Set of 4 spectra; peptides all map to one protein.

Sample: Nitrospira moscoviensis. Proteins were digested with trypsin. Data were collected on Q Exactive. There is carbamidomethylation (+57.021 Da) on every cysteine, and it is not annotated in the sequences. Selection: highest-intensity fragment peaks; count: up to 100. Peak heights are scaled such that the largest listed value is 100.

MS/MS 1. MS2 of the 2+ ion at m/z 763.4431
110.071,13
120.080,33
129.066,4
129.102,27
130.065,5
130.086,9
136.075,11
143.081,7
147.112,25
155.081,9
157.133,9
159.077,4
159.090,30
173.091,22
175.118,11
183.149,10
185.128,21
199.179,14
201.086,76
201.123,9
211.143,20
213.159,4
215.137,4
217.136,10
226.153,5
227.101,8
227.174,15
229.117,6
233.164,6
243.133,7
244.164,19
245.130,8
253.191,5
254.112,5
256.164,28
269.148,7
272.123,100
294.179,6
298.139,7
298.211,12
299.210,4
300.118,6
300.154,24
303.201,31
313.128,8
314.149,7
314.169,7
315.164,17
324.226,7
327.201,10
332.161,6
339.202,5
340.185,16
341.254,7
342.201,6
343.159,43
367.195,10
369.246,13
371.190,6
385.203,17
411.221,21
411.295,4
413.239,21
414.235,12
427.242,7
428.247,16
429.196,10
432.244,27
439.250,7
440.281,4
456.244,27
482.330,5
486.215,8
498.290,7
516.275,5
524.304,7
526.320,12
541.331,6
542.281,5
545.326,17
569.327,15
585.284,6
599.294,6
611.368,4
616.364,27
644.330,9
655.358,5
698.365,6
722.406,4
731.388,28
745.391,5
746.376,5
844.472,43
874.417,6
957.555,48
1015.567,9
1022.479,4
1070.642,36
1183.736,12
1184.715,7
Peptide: AEAALLLIDALEGVK
Estimated confidence: firm
Other contenders: none in contention
Peak identities: b3 = 272.123 | b2 = 201.086 | y9 = 957.555 | y8 = 844.472 | b4 = 343.159 | y10 = 1070.642 | y3 = 303.201 | int. AAL = 256.164 | y7 = 731.388 | b5 = 456.244 | y1-H2O = 129.102 | y4 = 432.244 | y6 = 616.364 | y1 = 147.112 | int. IDA = 300.154 | a2 = 173.091 | int. LIDA = 413.239 | int. AL = 185.128 | y5 = 545.326 | a4 = 315.164 | a5 = 428.247 | int. LL = 227.174 | b6 = 569.327 | int. LL-CO = 199.179 | int. AALL = 369.246 | y4-H2O = 414.235 | int. ALL = 298.211 | int. DALE = 429.196 | int. AL-CO = 157.133 | y1-NH3 = 130.086 | int. ID-CO = 201.123 | int. LE = 243.133 | int. ALE = 314.169 | int. AA = 143.081 | int. ALEG = 371.190 | int. LID = 342.201 | a6 = 541.331 | int. ID = 229.117 | b3-H2O = 254.112 | int. ALLL = 411.295 | int. LE-CO = 215.137

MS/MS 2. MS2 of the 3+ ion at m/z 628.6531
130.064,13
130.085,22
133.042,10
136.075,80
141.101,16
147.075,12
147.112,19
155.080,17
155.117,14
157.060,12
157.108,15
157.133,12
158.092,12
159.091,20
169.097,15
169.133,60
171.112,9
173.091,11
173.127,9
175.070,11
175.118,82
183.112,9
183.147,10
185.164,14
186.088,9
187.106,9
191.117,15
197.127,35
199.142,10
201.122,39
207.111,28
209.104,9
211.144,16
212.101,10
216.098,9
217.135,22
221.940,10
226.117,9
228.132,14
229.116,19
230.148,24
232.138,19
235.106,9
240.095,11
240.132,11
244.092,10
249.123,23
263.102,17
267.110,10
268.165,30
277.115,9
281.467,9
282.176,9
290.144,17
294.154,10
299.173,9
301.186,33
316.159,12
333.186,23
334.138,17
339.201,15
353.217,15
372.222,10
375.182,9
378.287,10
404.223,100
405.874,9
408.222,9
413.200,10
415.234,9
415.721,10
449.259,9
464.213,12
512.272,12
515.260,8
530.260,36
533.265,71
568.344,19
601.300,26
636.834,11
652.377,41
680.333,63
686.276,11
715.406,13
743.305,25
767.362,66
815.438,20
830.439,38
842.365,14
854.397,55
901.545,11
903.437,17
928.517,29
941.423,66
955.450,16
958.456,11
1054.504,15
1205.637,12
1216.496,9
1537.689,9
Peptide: TKAPVAFDLSSSFEATGR
Estimated confidence: firm
Other contenders: none in contention
Peak identities: y4 = 404.223 | y1 = 175.118 | y5 = 533.265 | y7 = 767.362 | y9 = 941.423 | y6 = 680.333 | y8 = 854.397 | b8 = 830.439 | int. PVAFD = 530.260 | b3 = 301.186 | int. APV = 268.165 | b2 = 230.148 | y3 = 333.186 | y2 = 232.138 | b6 = 568.344 | int. AFD = 334.138 | int. APVA = 339.201 | y10 = 1054.504 | y1-H2O = 157.108 | b7 = 715.406 | y3-NH3 = 316.159 | y1-NH3 = 158.092 | b8++ = 415.721 | int. PVAF = 415.234 | y7-H2O++ = 375.182 | y5-H2O = 515.260

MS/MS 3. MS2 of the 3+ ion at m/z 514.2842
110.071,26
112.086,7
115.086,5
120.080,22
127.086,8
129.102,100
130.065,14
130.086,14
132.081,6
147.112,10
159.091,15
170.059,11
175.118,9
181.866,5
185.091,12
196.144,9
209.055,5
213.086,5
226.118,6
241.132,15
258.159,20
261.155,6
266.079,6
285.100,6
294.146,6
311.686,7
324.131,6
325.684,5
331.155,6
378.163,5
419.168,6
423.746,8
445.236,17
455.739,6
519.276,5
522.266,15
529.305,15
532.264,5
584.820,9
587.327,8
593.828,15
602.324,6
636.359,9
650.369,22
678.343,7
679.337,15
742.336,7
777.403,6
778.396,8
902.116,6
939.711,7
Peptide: LKVGDHLVFSPSNK
Estimated confidence: firm
Other contenders: none in contention
Peak identities: y1-H2O = 129.102 | imm. H = 110.071 | imm. F = 120.080 | b6 = 650.369 | y4 = 445.236 | y6 = 679.337 | y1-NH3 = 130.086 | y1 = 147.112 | y7 = 778.396 | y2 = 261.155 | y3-NH3 = 331.155 | b6++ = 325.684 | y5 = 532.264

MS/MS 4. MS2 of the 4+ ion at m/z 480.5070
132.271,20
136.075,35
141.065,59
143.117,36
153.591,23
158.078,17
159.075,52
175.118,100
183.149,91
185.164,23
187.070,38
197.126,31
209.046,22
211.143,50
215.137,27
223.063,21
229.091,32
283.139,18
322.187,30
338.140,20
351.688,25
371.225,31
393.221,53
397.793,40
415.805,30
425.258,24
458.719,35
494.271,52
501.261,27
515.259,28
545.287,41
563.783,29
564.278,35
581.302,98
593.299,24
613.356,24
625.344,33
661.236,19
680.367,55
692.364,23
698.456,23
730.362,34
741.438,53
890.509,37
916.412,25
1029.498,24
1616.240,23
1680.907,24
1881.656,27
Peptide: GEIAAHAEHLPLVSTAFR
Estimated confidence: firm
Other contenders: none in contention
Peak identities: y1 = 175.118 | y5 = 581.302 | y6 = 680.367 | y3 = 393.221 | a2 = 159.075 | y4 = 494.271 | b2 = 187.070 | y8 = 890.509 | b9++ = 458.719 | y5-NH3 = 564.278 | y2 = 322.187 | b11++ = 563.783 | b10++ = 515.259 | b9 = 916.412 | b10 = 1029.498

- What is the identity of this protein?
  sulfate adenylyltransferase (cysNC, A0A0K2G723).

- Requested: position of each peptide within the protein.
  AEAALLLIDALEGVK (114-128), LKVGDHLVFSPSNK (253-266), GEIAAHAEHLPLVSTAFR (304-321), TKAPVAFDLSSSFEATGR (384-401).

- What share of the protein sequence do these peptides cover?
  The coverage comes to 65 of 616 residues, or 11%.